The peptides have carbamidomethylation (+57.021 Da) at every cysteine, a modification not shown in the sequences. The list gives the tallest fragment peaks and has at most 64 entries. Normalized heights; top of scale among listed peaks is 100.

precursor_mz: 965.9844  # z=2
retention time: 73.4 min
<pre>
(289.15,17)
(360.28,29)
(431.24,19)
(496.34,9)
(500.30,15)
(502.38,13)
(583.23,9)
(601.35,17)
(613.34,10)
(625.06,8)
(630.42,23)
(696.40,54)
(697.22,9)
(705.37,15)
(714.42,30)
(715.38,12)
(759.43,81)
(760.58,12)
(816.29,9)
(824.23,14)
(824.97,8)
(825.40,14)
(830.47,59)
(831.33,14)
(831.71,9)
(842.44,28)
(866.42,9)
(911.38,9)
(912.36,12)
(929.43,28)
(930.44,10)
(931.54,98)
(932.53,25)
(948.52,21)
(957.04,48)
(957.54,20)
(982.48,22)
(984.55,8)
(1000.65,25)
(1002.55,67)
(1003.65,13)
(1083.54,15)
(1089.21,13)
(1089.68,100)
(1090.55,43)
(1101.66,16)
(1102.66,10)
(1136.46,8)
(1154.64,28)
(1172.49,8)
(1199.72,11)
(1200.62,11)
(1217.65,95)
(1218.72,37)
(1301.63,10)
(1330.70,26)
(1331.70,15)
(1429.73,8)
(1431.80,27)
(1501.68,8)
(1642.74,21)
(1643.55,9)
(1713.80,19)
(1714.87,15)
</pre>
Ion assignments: 289.15 = y(3) +AAK, 360.28 = y(4) +A, 431.24 = y(5) +A, 502.38 = y(6) +A, 630.42 = y(7) +Q, 759.43 = y(8) +E, 830.47 = y(9) +A, 931.54 = y(10) +T, 1002.55 = y(11) +A, 1089.68 = y(12) +S, 1217.65 = y(13) +Q, 1330.70 = y(14) +L, 1431.80 = y(15) +T, 500.30 = b(5), 601.35 = b(6) +T, 714.42 = b(7) +L, 842.44 = b(8) +Q, 929.43 = b(9) +S, 1000.65 = b(10) +A, 1101.66 = b(11) +T, 1172.49 = b(12) +A, 1301.63 = b(13) +E, 1429.73 = b(14) +Q, 1642.74 = b(17) +AAA, 1713.80 = b(18) +A, 613.34 = y(7)-NH3, 984.55 = y(11)-H2O, 1199.72 = y(13)-H2O, 583.23 = b(6)-H2O, 696.40 = b(7)-H2O, 825.40 = b(8)-NH3, 982.48 = b(10)-H2O, 1083.54 = b(11)-H2O, 1154.64 = b(12)-H2O, 957.04 = prec-H2O^2+, 697.22 = b(7)-H2O M+1, 715.38 = b(7) M+1, 760.58 = y(8) M+1, 831.33 = y(9) M+1, 930.44 = b(9) M+1, 932.53 = y(10) M+1, 1003.65 = y(11) M+1, 1090.55 = y(12) M+1, 1102.66 = b(11) M+1, 1218.72 = y(13) M+1, 1331.70 = y(14) M+1, 1643.55 = b(17) M+1, 1714.87 = b(18) M+1
Match: AEVEATLQSATAEQAAAAAK (99%)
Formula: C80H135N23O32
Theoretical neutral mass: 1929.9643 Da
Precursor error: -5.2 ppm
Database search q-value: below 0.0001
Organism: Prymnesium parvum
Precursor neutral mass: 1929.954 Da
Order not fixed by the main ion series: A1-A5, A19-K20

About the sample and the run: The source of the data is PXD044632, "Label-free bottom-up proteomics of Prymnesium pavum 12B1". Origin (species): Prymnesium parvum. Sample details: strain: 12B1; material: lyophilized cell pellet; extract: tryptic peptides (urea/SDS lysate). Peptides were generated by digestion with trypsin. For these measurements the instrument was Orbitrap Fusion and fragmentation was done by CID. Low-resolution MS/MS; allow 0.5 m/z on fragment masses.